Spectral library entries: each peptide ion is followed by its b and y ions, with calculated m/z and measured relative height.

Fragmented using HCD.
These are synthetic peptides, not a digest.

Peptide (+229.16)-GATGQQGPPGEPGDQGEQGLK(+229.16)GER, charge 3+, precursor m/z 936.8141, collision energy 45
picco 175.119: 310 "y1";
picco 181.095: 20 "y3^2";
picco 287.192: 320 "b1";
picco 304.162: 50 "y2";
picco 358.229: 509 "b2";
picco 359.724: 20 "y4^2";
picco 361.183: 130 "y3";
picco 416.266: 20 "y5^2";
picco 444.777: 30 "y6^2";
picco 459.276: 629 "b3";
picco 508.806: 50 "y7^2";
picco 516.298: 639 "b4";
picco 573.327: 20 "y8^2";
picco 601.838: 30 "y9^2";
picco 644.357: 999 "b5";
picco 665.867: 150 "y10^2";
picco 718.441: 70 "y4";
picco 723.381: 30 "y11^2";
picco 751.892: 20 "y12^2";
picco 772.415: 639 "b6";
picco 800.418: 150 "y13^2";
picco 829.437: 819 "b7";
picco 831.525: 40 "y5";
picco 888.546: 130 "y6";
picco 893.450: 10 "y15^2";
picco 926.489: 50 "b8";
picco 941.976: 20 "y16^2";
picco 1016.605: 130 "y7";
picco 1023.542: 10 "b9";
picco 1080.564: 50 "b10";
picco 1145.648: 40 "y8";
picco 1175.583: 80 "y21^2";
picco 1202.669: 140 "y9";
picco 1209.606: 50 "b11";
picco 1330.728: 220 "y10";
picco 1445.755: 70 "y11";
picco 1502.776: 50 "y12";
picco 1599.829: 190 "y13";
picco 1785.893: 20 "y15";
picco 1882.946: 20 "y16"

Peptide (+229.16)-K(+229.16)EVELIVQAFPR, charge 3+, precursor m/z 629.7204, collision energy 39
picco 175.119: 140 "y1";
picco 210.124: 10 "y3^2";
picco 272.172: 180 "y2";
picco 294.218: 80 "b1^2";
picco 358.739: 500 "b2^2";
picco 408.273: 180 "b3^2";
picco 419.240: 70 "y3";
picco 472.290: 100 "y8^2";
picco 472.794: 999 "b4^2";
picco 490.277: 140 "y4";
picco 529.337: 909 "b5^2";
picco 585.879: 699 "b6^2";
picco 587.428: 30 "b1";
picco 618.336: 210 "y5";
picco 635.413: 320 "b7^2";
picco 699.442: 170 "b8^2";
picco 716.471: 60 "b2";
picco 717.404: 320 "y6";
picco 734.961: 50 "b9^2";
picco 815.539: 40 "b3";
picco 830.488: 200 "y7";
picco 943.572: 190 "y8";
picco 944.582: 240 "b4";
picco 1057.666: 120 "b5";
picco 1072.615: 160 "y9";
picco 1170.750: 60 "b6";
picco 1171.683: 130 "y10";
picco 1269.818: 40 "b7";
picco 1300.726: 110 "y11"

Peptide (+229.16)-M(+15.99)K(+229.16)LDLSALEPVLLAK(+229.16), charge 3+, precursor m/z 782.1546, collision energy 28
picco 376.276: 120 "y1";
picco 435.305: 200 "y6^2";
picco 447.313: 190 "y2";
picco 481.791: 180 "b4^2";
picco 499.826: 30 "y7^2";
picco 538.333: 30 "b5^2";
picco 560.397: 210 "y3";
picco 581.849: 50 "b6^2";
picco 617.367: 130 "b7^2";
picco 673.481: 120 "y4";
picco 673.910: 240 "b8^2";
picco 738.431: 999 "b9^2";
picco 772.549: 40 "y5";
picco 786.957: 80 "b10^2";
picco 836.491: 160 "b11^2";
picco 869.602: 440 "y6";
picco 893.033: 170 "b12^2";
picco 949.576: 90 "b13^2";
picco 985.094: 30 "b14^2";
picco 998.645: 70 "y7";
picco 1111.729: 30 "y8";
picco 1382.882: 30 "y11";
picco 1475.854: 50 "b9"

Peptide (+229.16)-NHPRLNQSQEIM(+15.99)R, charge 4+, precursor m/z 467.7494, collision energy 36
picco 175.119: 160 "y1";
picco 218.123: 10 "y3^2";
picco 241.140: 130 "b2^2";
picco 245.480: 10 "b4^3";
picco 321.189: 130 "b6^3";
picco 322.154: 140 "y2";
picco 344.213: 330 "b1";
picco 363.875: 100 "b7^3";
picco 367.717: 110 "b4^2";
picco 392.886: 80 "b8^3";
picco 424.259: 30 "b5^2";
picco 435.238: 240 "y3";
picco 481.272: 999 "b2";
picco 545.309: 519 "b7^2";
picco 564.281: 300 "y4";
picco 565.293: 100 "b12^3";
picco 588.825: 230 "b8^2";
picco 645.833: 30 "y10^2";
picco 652.855: 100 "b9^2";
picco 692.340: 100 "y5";
picco 694.359: 20 "y11^2";
picco 717.376: 80 "b10^2";
picco 779.372: 20 "y6"

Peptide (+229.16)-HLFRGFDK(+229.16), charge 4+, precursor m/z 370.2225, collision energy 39
picco 184.118: 290 "b1^2";
picco 240.660: 10 "b2^2";
picco 261.832: 60 "b4^3";
picco 367.229: 999 "b1";
picco 376.276: 559 "y1";
picco 392.245: 60 "b4^2";
picco 420.756: 30 "b5^2";
picco 426.250: 50 "y5^2";
picco 480.313: 230 "b2";
picco 491.303: 220 "y2";
picco 499.785: 210 "y6^2";
picco 551.803: 30 "b7^2";
picco 556.327: 90 "y7^2";
picco 627.382: 60 "b3";
picco 638.371: 60 "y3";
picco 695.393: 190 "y4";
picco 851.494: 10 "y5"

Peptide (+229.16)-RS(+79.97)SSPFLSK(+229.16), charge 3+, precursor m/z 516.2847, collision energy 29
picco 193.639: 30 "b1^2";
picco 277.138: 270 "b2^2";
picco 288.700: 30 "y3^2";
picco 320.654: 60 "b3^2";
picco 364.171: 689 "b4^2";
picco 376.276: 300 "y1";
picco 386.271: 10 "b1";
picco 410.760: 350 "y5^2";
picco 412.697: 80 "b5^2";
picco 454.276: 10 "y6^2";
picco 463.308: 999 "y2";
picco 486.231: 539 "b6^2";
picco 542.773: 370 "b7^2";
picco 576.392: 579 "y3";
picco 586.289: 20 "b8^2";
picco 723.460: 160 "y4";
picco 727.334: 90 "b4";
picco 820.513: 719 "y5";
picco 907.545: 40 "y6";
picco 994.577: 60 "y7"

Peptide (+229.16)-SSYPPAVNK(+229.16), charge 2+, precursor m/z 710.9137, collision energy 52
picco 317.202: 849 "b1";
picco 376.276: 120 "y1";
picco 404.234: 999 "b2";
picco 490.319: 300 "y2";
picco 509.300: 60 "y7^2";
picco 567.298: 310 "b3";
picco 589.387: 120 "y3";
picco 660.424: 90 "y4";
picco 664.350: 30 "b4";
picco 757.477: 140 "y5";
picco 854.530: 50 "y6"

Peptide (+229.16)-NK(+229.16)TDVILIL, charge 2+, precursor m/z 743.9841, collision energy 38
picco 245.186: 40 "y2";
picco 344.213: 10 "b1";
picco 459.276: 999 "b4^2";
picco 508.811: 659 "b5^2";
picco 565.353: 929 "b6^2";
picco 621.895: 490 "b7^2";
picco 678.437: 40 "b8^2";
picco 917.546: 50 "b4";
picco 1016.614: 40 "b5";
picco 1129.698: 40 "b6";
picco 1242.782: 20 "b7"

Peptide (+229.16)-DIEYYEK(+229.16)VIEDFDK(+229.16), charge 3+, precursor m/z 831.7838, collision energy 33
picco 345.197: 809 "b1";
picco 376.276: 999 "y1";
picco 458.281: 310 "b2";
picco 491.303: 70 "y2";
picco 587.324: 380 "b3";
picco 638.371: 589 "y3";
picco 700.379: 639 "b7^2";
picco 726.429: 190 "y8^2";
picco 749.913: 569 "b8^2";
picco 753.398: 200 "y4";
picco 790.950: 70 "y9^2";
picco 806.455: 310 "b9^2";
picco 870.977: 200 "b10^2";
picco 872.482: 90 "y10^2";
picco 882.441: 260 "y5";
picco 913.450: 150 "b5";
picco 928.490: 599 "b11^2";
picco 954.014: 230 "y11^2";
picco 995.525: 220 "y6";
picco 1018.535: 100 "y12^2";
picco 1042.493: 200 "b6";
picco 1059.538: 589 "b13^2";
picco 1075.077: 160 "y13^2";
picco 1094.593: 130 "y7"